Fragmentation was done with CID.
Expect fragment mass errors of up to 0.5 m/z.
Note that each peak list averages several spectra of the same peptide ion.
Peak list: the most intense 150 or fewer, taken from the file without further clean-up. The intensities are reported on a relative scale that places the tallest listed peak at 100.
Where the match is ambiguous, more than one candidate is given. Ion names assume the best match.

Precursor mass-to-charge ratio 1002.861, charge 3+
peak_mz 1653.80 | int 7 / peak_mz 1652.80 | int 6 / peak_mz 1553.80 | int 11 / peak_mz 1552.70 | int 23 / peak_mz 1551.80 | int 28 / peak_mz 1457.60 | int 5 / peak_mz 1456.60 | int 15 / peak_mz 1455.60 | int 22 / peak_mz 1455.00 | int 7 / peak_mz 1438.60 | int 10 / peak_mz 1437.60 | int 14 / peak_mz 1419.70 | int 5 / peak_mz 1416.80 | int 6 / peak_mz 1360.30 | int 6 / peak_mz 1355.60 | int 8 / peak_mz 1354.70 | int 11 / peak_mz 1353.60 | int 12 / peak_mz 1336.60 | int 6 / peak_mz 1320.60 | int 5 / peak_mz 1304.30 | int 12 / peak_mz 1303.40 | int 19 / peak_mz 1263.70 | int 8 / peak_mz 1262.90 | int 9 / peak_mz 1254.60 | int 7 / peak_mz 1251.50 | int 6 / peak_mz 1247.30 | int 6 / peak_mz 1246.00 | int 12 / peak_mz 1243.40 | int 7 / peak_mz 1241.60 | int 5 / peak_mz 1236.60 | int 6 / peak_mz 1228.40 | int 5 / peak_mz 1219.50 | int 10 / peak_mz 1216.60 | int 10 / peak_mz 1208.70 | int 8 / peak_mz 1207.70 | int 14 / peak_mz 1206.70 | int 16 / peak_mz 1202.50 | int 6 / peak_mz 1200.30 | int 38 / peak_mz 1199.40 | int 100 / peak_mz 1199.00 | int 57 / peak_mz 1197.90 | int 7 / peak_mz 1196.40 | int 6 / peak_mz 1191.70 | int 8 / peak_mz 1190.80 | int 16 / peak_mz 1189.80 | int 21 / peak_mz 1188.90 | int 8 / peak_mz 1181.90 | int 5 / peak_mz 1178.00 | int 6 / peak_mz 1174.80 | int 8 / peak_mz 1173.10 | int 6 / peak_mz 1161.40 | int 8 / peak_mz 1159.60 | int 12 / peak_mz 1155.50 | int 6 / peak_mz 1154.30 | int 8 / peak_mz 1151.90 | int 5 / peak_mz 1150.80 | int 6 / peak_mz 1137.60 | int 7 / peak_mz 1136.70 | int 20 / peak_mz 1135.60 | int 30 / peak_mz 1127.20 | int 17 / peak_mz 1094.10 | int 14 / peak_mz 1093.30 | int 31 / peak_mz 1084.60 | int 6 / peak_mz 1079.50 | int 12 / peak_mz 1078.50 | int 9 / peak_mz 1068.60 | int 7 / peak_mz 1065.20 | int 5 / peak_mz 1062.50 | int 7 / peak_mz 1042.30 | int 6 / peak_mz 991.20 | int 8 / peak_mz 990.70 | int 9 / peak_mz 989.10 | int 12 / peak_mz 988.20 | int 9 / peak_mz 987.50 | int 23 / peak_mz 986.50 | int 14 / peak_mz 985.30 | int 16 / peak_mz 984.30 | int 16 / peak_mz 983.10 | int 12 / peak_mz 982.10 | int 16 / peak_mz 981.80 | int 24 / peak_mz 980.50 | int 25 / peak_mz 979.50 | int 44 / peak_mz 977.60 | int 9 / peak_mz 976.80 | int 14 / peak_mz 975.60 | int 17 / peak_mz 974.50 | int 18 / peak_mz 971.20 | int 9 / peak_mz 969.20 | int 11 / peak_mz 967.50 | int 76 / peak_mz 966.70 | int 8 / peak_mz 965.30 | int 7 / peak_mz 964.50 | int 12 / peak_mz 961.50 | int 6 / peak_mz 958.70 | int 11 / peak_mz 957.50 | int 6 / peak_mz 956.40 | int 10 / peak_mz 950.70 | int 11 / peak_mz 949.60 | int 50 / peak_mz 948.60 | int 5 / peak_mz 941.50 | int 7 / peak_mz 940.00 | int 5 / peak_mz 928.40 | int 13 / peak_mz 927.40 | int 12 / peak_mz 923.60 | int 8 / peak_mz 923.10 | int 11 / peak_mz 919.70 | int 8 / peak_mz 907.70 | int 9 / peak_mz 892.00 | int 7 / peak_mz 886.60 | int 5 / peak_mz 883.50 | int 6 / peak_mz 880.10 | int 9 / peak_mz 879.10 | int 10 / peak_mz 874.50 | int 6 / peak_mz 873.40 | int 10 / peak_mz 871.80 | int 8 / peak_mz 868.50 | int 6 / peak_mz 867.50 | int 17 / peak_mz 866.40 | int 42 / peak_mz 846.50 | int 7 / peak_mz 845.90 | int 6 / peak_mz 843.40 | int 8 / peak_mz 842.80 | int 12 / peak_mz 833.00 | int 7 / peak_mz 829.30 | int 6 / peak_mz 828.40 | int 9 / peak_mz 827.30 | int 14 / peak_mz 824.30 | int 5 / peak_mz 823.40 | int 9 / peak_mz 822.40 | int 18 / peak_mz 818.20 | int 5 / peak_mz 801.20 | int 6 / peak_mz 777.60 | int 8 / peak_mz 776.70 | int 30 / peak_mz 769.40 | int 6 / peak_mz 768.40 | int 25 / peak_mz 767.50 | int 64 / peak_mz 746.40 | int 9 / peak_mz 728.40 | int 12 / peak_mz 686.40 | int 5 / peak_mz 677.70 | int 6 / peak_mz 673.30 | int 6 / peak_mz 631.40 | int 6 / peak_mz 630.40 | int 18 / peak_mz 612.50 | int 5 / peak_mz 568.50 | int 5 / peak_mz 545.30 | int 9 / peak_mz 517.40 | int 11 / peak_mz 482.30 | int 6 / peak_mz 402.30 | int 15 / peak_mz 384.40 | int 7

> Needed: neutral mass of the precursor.
3005.561 Da, where the mass equals 3 times (m/z − 1.00728).

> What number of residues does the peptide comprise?
Number of residues: 27.

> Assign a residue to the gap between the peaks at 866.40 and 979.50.
Subtraction gives 113.10, which matches the residue mass of leucine or isoleucine (L/I) (113.08).

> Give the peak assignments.
1199.40 = y_22++; 767.50 = y_6 or y_21+++; 979.50 = y_8; 866.40 = y_7; 1093.30 = y_20++; 776.70 = y_14++ or b_14++; 1135.60 = y_10; 1551.80 = y_14; 980.50 = y_8 isotope; 1455.60 = b_13; 1136.70 = y_10 isotope; 1303.40 = b_24++; 822.40 = b_7; 630.40 = y_5; 867.50 = y_7 isotope; 1206.70 = y_11; 1456.60 = b_13 isotope; 402.30 = y_3; 1207.70 = y_11 isotope; 1437.60 = b_13-H2O; 827.30 = b_15++ or y_15++; 927.40 = b_17-H2O++ or y_17++; 728.40 = b_13++ or y_13++; 1353.60 = y_12; 923.10 = y_25+++; 1438.60 = b_13-H2O isotope; 1078.50 = y_9; 823.40 = b_7 isotope; 991.20 = y_18++; 1652.80 = y_15; 631.40 = y_5 isotope; 883.50 = y_16++; 961.50 = y_8-H2O; 1416.80 = b_26++; 1360.30 = b_25++; 482.30 = b_4; 1241.60 = b_11

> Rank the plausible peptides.
Q[Gln->pyro-Glu]ELQKPDGFQSLTPTFAGVLVHIDNLR
Posterior probability: 0.99

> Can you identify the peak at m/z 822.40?
m/z 822.40 is assigned as b_7, that is, the first 7 residues (QELQKPD), charge 1+.